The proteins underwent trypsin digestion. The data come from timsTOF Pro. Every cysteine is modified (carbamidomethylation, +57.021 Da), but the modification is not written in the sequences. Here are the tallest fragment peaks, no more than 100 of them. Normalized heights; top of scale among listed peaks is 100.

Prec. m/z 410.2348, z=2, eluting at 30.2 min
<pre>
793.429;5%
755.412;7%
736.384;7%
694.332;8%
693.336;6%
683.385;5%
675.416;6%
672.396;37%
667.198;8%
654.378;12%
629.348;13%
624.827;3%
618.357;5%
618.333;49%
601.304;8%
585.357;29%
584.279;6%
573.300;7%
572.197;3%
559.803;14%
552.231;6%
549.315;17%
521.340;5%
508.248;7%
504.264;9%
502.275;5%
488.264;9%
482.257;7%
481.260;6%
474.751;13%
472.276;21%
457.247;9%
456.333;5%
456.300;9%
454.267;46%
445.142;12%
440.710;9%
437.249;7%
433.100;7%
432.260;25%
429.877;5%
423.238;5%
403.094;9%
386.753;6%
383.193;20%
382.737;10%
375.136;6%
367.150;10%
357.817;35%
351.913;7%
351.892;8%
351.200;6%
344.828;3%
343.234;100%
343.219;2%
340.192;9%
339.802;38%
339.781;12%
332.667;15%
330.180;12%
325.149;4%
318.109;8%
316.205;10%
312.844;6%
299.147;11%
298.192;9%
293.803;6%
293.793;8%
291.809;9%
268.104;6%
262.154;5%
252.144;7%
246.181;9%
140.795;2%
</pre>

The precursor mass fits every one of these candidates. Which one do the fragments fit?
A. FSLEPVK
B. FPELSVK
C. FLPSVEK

Option A. Matched b and y ions by option: 5 for A, 2 for B and 1 for C.

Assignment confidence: 99%
Labelled peaks: {"y3": 343.234, "y4-H2O": 454.267, "y6": 672.396, "y5": 585.357, "y4": 472.276, "y6-H2O": 654.378, "b3-H2O": 330.180, "y2": 246.181}